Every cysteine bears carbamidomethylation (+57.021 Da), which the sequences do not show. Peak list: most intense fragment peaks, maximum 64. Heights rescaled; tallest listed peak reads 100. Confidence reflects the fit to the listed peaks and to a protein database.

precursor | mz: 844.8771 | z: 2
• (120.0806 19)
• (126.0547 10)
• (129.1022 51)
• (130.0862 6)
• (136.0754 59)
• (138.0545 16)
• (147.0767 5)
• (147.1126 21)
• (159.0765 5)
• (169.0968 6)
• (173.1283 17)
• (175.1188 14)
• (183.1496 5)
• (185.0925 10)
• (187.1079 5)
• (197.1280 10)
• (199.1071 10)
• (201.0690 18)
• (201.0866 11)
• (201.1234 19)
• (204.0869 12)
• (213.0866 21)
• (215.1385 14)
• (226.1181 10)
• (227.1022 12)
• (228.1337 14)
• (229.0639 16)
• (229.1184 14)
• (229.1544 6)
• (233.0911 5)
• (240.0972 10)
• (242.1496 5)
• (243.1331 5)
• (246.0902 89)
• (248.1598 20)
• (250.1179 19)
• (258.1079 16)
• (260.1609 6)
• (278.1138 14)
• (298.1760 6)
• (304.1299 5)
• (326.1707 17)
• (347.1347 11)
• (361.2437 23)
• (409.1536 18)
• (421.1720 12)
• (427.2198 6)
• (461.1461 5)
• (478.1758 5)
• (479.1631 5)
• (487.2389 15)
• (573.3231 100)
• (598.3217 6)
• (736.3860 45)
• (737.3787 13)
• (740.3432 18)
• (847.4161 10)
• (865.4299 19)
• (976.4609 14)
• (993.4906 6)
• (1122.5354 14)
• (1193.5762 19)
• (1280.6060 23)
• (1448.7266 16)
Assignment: MNYSAEQEYPDLTK (confidence 99%)
PTMs: none | Molecular formula: C73H109N17O27S | Calculated monoisotopic mass: 1687.7400 Da | Precursor error: -0.2 ppm | Intensity explained: 72% | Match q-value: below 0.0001 | Species: Danio rerio | Observed mass: 1687.740 Da | Stretches of unproven order: M1-N2, P10-D11
Labelled peaks:
y1-H2O	129.1022
y1-NH3	130.0862
imm(Y)	136.0754
y1	147.1126
int. SA	159.0765
int. PD-CO	185.0925
int. LT-H2O	197.1280
int. AE	201.0866
int. DL-CO	201.1234
int. PD	213.0866
int. LT	215.1385
b2-NH3	229.0639
int. DL	229.1184
int. EQ-H2O	240.0972
b2	246.0902
y2	248.1598
int. NY-CO	250.1179
int. EQ	258.1079
int. NY	278.1138
int. PDL	326.1707
y3	361.2437
b3	409.1536
int. QEY	421.1720
int. PDLT	427.2198
b4-H2O	478.1758
b4-NH3	479.1631
y5	573.3231
y6	736.3860
y7-H2O	847.4161
y7	865.4299
y8-NH3	976.4609
y8	993.4906
y9	1122.5354
y10	1193.5762
y11	1280.6060

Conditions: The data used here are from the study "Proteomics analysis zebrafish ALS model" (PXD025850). The sample was taken from Danio rerio. Experimental condition: material: whole larvae; time: 6 days post fertilization. Peptides were produced with trypsin as the protease. The instrument in this experiment was Q Exactive.